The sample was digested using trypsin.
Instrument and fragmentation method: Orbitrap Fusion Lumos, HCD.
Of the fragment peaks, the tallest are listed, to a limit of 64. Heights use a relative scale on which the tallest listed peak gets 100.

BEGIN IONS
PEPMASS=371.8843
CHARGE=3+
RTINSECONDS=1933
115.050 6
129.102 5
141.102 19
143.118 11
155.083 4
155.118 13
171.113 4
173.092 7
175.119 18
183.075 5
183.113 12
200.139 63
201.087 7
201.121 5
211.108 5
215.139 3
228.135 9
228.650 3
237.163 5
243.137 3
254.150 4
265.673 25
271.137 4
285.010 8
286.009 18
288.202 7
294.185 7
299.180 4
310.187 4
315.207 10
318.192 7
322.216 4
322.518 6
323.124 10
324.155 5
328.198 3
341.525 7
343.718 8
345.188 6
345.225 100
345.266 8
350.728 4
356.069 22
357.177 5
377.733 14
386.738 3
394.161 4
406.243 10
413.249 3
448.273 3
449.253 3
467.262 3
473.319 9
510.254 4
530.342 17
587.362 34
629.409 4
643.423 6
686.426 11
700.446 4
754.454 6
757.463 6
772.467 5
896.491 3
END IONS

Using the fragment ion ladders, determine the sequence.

Precursor at m/z 371.8843 and 3+, hence neutral mass 1112.631 Da.

From a start of water plus a proton (19.018), the y ions read from the C-terminal end:
y1 175.119: +156.101 = R
y2 288.202: +113.083 = L/I
y3 345.225: +57.023 = G
y ion 587.362: +242.137 = a mass that would fit E + L/I, or K + N
y ion 686.426: +99.064 = V
y ion 757.463: +71.037 = A
Step from the final y ion to the whole peptide (MH+): 356.18 = a gap that this step does not resolve

Starting from a proton (1.007), the b series reads from the N-terminus:
b2 228.135: +227.128 = a mass that would fit A + R, or L/I + N, or Q + V
b3 357.177: +129.042 = E

Putting the steps together: [gap 227.128]EAV[gap 242.137]GLR. This is not a full sequence. I and L are not distinguished.

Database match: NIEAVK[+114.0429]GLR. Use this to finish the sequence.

227.128 Da is NI, whose residues add up to 227.127.
242.137 Da is K[+114.0429], whose residues add up to 242.138.
Its calculated mass is 1112.630 Da, and the precursor gives 1112.631.

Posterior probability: 99%
Fragment ions:
345.225 y3
200.139 a2
587.362 y4
175.119 y1
686.426 y5
143.118 internal AV-CO
228.135 b2
343.718 y5++
288.202 y2
294.185 y4++
173.092 internal EA-CO
201.087 internal EA
757.463 y6
211.108 b2-NH3
183.075 internal EA-H2O
357.177 b3
171.113 internal AV
510.254 b5-NH3
328.198 y3-NH3
413.249 internal AVK[+114.0429]